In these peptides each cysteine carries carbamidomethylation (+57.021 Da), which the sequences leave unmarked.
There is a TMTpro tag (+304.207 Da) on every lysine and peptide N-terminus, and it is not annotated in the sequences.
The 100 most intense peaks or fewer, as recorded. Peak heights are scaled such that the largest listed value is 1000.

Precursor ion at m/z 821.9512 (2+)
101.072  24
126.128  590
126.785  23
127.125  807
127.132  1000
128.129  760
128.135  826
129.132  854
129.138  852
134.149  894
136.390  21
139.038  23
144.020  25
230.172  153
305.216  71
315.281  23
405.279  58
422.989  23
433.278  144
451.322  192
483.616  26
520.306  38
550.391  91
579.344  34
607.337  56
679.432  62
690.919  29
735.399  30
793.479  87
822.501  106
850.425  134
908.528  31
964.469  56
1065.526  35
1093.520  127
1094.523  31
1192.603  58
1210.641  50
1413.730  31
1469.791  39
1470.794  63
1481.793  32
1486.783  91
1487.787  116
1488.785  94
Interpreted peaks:
y1 +K	451.322
y2 +V	550.391
y3 +E	679.432
y4 +N	793.479
y8	1210.641
b1 +Q	433.278
b2 +S	520.306
b3 +S	607.337
b4 +Q	735.399
b5 +D	850.425
b6 +N	964.469
b7 +E	1093.520
y8-H2O	1192.603
a1	405.279
a3	579.344
imm(Q)	101.072
whole tag	305.216
reporter	126.128
reporter	127.125
reporter	127.132
reporter	128.129
reporter	128.135
reporter	129.132
reporter	129.138
reporter	134.149
b7 M+1	1094.523
Ranking:
1) QSSQDNEVK (prob. 0.99)
Modified residues: only the fixed ones | Molecular formula: C56[13C]14H117N15[15N]4O25 | Error: +3.6 ppm | Share of listed intensity explained: 89% | Backbone bonds with an ion: 8 of 8 | Taxon: Mus musculus | Precursor neutral mass: 1641.888 Da | Stretches of unproven order: none

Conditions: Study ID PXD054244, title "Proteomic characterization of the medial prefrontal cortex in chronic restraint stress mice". organism=Mus musculus. Sample details: material: medial prefrontal cortex. Proteins were proteolysed with trypsin. Mass spectrometer: Orbitrap Fusion Lumos.